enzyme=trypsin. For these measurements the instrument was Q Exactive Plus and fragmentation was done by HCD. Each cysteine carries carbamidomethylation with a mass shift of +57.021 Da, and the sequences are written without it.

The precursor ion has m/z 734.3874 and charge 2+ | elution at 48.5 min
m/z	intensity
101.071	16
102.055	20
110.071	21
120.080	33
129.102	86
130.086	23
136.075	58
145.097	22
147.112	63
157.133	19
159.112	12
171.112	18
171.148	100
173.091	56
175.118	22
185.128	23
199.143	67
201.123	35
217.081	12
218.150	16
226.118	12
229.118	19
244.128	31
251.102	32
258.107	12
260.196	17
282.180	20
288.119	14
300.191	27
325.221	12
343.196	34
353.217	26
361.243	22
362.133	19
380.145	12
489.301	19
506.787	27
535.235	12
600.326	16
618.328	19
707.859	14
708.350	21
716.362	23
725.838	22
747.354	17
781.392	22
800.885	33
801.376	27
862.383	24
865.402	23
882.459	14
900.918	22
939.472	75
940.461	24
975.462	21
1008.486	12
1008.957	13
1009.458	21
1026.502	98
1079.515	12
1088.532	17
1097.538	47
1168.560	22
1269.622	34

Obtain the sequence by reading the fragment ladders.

The neutral mass of the precursor (m/z 734.3874, 2+) is 1466.760 Da.

y ions read from the C-terminal end; the starting point is water plus a proton (19.018):
y1 147.112: +128.094 = K
y2 260.196: +113.084 = L/I
y3 361.243: +101.047 = T
y4 489.301: +128.058 = Q
y 882.459: +393.158 = an unread stretch
y 939.472: +57.013 = G
y 1026.502: +87.030 = S
y 1097.538: +71.036 = A
y 1269.622: +172.084 = a gap (could be A + T, in either order)
Difference between MH+ and the last y ion: 198.15 = a mass that would fit V + V

b series read N-terminus first; origin at a proton (1.007):
b2 199.143: +198.136 = a mass that would fit V + V
b3 300.191: +101.048 = T

Given the precursor mass, the b ion at 300.191 and the y ion at 1097.538 break bonds that are 71.05 apart: A

These steps get as far as [gap 198.136]TAASG[gap 393.158]QTLK, leaving the gaps open. Mass does not tell L from I, so L stands for either.

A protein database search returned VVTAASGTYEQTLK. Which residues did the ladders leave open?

VV accounts for the 198.136 gap (calc. 198.137).
TYE accounts for the 393.158 gap (calc. 393.154).
The whole peptide comes to 1466.762 Da, against 1466.760 measured.

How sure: 99%
Ion assignments: a2 at 171.148, y9 at 1026.502, y1-H2O at 129.102, y8 at 939.472, b2 at 199.143, y1 at 147.112, immonium Y at 136.075, int(TA) at 173.091, y10 at 1097.538, int(VT) at 201.123, y12 at 1269.622, int(QTL) at 343.196, int(TAA) at 244.128, b3 at 300.191, b4-H2O at 353.217, y1-NH3 at 130.086, y3 at 361.243, int(TA-CO) at 145.097, b3-H2O at 282.180, immonium E at 102.055, y4 at 489.301, y2 at 260.196, immonium Q at 101.071, y7 at 882.459, int(TAA-H2O) at 226.118, y9-H2O at 1008.486, int(EQ) at 258.107